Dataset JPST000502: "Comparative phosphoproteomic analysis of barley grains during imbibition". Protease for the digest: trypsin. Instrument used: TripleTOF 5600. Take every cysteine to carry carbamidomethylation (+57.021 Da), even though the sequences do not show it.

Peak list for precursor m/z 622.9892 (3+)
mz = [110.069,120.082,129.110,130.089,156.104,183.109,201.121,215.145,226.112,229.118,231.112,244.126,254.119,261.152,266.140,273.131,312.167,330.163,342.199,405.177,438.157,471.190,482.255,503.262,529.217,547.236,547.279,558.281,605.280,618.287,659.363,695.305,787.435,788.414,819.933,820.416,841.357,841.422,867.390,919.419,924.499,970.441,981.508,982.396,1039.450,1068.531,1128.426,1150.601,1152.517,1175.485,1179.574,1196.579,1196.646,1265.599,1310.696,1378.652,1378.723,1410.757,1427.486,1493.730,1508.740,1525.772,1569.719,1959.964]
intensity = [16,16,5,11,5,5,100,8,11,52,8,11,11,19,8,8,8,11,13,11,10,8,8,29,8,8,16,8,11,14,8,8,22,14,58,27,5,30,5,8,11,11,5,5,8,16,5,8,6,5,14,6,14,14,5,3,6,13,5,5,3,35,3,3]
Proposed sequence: DIIDTLQSGHQDGLLNK (prob. 99%)
Modified residues: none
Elemental formula: C79H131N23O29
Monoisotopic mass: 1865.9483 Da
Mass error: -1.4 ppm
Explained intensity: 49%
Neutral mass: 1865.946 Da
Fragment assignments: 110.069 [immonium H]; 201.121 [a2]; 229.118 [b2]; 244.126 [y2-NH3]; 261.152 [y2]; 342.199 [b3]; 482.255 [y9-H2O²⁺]; 558.281 [b5]; 659.363 [y6]; 787.435 [y7]; 819.933 [y15²⁺]; 924.499 [y8]; 981.508 [y9]; 1068.531 [y10]; 1179.574 [y11-NH3]; 1196.579 [y11]; 1410.757 [y13]; 1493.730 [b14]; 1508.740 [y14-NH3]; 1525.772 [y14]